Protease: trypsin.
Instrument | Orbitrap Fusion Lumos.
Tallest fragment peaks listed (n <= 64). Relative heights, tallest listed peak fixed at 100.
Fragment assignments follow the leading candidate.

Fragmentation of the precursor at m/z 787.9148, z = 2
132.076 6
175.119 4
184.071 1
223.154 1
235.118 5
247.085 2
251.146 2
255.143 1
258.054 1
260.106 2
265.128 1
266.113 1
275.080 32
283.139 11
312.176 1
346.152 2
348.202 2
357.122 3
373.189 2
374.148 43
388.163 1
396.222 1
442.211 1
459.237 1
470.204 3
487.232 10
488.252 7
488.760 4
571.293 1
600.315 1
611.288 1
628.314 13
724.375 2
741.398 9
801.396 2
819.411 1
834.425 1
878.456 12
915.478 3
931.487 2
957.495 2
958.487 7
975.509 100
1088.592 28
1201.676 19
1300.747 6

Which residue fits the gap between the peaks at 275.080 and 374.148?
The separation is 99.068, consistent with valine (V) at residue mass 99.068.

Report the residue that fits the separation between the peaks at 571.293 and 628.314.
The difference is 57.021, which corresponds to glycine (G), residue mass 57.021.

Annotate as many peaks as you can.
175.119 y1 +R, 312.176 y2 +H, 571.293 y5 +SAT, 628.314 y6 +G, 741.398 y7 +I, 878.456 y8 +H, 975.509 y9 +P, 1088.592 y10 +L, 1201.676 y11 +I, 1300.747 y12 +V, 275.080 b2 +NC[Carbamidomethyl], 374.148 b3 +V, 487.232 b4 +I, 600.315 b5 +L, 834.425 b7 +PH, 611.288 y6-NH3, 724.375 y7-NH3, 957.495 y9-H2O, 958.487 y9-NH3, 258.054 b2-NH3, 357.122 b3-NH3, 470.204 b4-NH3, 247.085 a2, 346.152 a3, 459.237 a4, 235.118 int PH, 260.106 int C[Carbamidomethyl]V, 348.202 int LPH, 373.189 int C[Carbamidomethyl]VI

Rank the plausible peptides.
NC[Carbamidomethyl]VILPHIGSATHR
Assignment confidence: almost certain, 99%

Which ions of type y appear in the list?
y1, y2, y5, y6, y7, y8, y9, y10, y11 and y12.

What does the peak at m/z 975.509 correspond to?
It is y9 at m/z 975.509: the last 9 residues (PHIGSATHR), charge 1+.

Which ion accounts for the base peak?
The signal at m/z 975.509 corresponds to y9, namely the last 9 residues (PHIGSATHR), charge 1+.